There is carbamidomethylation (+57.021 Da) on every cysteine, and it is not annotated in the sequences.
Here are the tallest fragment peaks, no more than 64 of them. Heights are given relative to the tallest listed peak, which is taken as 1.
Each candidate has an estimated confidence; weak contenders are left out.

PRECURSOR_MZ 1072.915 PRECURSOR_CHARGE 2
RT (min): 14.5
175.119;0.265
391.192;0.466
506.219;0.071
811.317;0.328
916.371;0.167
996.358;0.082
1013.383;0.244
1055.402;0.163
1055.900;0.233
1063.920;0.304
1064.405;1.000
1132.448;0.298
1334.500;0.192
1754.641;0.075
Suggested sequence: QGSSVSQDSDSEGHSEDSER with a sodium ion in place of a proton (+21.982 Da); the site is not settled
Estimated probability: 0.40
Alternatives: anything else 0.60
Assignments: 175.119 is y_1 | 391.192 is y_3 | 506.219 is y_4 | 916.371 is y_8 | 1132.448 is y_10 | 1334.500 is y_12 | 811.317 is b_8 | 1013.383 is b_10 | 1754.641 is b_17 | 996.358 is b_10-NH3 | 1064.405 is p-NH3 2+

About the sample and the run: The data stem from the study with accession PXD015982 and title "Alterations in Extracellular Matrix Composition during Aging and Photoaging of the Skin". Origin (species): Homo sapiens. Sample conditions: material: skin, hip; extract: cellular fraction (NaCl/CHAPS). Proteins were proteolysed with trypsin. Spectra from LTQ Orbitrap Velos.